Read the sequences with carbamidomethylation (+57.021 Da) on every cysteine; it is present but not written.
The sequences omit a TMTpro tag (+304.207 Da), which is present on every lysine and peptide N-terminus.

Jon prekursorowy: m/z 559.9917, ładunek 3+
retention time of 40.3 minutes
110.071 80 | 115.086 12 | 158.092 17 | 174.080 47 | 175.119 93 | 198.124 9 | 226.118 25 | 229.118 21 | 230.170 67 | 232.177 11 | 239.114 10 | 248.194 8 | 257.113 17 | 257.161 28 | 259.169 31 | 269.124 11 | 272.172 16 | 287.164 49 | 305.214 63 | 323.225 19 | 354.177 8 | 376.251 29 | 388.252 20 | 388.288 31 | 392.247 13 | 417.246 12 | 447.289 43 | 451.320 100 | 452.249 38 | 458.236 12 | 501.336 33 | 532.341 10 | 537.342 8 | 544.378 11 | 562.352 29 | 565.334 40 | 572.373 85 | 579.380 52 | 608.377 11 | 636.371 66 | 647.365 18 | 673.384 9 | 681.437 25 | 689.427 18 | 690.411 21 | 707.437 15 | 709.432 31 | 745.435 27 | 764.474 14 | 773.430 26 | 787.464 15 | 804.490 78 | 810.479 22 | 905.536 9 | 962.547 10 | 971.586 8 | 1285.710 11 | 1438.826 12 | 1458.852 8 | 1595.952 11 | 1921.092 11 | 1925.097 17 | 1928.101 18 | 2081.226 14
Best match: M[+15.9949]LAHTPQQK, high
PTMs: oxidation on M1 | Precursor error: +0.2 ppm | Matched intensity: 51% | Backbone bonds with an ion: 8 of 8 | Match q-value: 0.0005 | Protein match: CCR4-NOT transcription complex subunit 1 (Cnot1, Q6ZQ08) | Protein positions: 2050-2058 | Precursor neutral mass: 1676.953 Da
Fragment assignments: immonium H 110.071, tag ion 305.214, internal-PQQ 354.177, y1 451.320, b1 452.249, b2-CH4SO 501.336, a2 537.342, y2-NH3 562.352, b2 565.334, b3-CH4SO 572.373, y2 579.380, a3 608.377, b3 636.371, y3-H2O 689.427, y3-NH3 690.411, y3 707.437, b4-CH4SO 709.432, a4 745.435, b4 773.430, y4-NH3 787.464, y4 804.490, b5-CH4SO 810.479, y5 905.536

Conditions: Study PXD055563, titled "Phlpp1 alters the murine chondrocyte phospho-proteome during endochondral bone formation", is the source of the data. The analysed material came from Mus musculus. The sample: material: chondrocytes; extract: total protein (unenriched); fraction: 09. Protein cleavage by trypsin. MS instrument: Orbitrap Fusion Lumos.